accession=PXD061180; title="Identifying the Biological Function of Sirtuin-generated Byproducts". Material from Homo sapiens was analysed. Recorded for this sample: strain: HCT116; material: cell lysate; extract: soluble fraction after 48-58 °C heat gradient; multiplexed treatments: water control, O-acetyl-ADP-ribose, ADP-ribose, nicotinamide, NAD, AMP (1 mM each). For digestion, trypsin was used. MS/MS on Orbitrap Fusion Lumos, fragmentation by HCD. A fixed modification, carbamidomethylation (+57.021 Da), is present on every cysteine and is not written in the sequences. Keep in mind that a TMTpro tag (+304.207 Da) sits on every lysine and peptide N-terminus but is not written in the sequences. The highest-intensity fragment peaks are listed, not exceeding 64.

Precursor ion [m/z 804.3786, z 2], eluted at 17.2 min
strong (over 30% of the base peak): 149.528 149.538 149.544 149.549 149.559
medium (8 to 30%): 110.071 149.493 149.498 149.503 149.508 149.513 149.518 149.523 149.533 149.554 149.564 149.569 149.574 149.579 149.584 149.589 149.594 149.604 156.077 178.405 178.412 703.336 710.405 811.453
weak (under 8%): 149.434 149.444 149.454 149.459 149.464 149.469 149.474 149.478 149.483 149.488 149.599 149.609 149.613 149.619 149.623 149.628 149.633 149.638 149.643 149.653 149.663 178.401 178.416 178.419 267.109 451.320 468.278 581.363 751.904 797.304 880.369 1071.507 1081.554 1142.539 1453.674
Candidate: YLETPGDENEH
Posterior probability: 65%
Peak assignments: 110.07 [imm H], 156.08 [y1], 267.11 [y2-H2O], 468.28 [b1], 581.36 [b2], 710.41 [b3], 797.30 [y7], 811.45 [b4]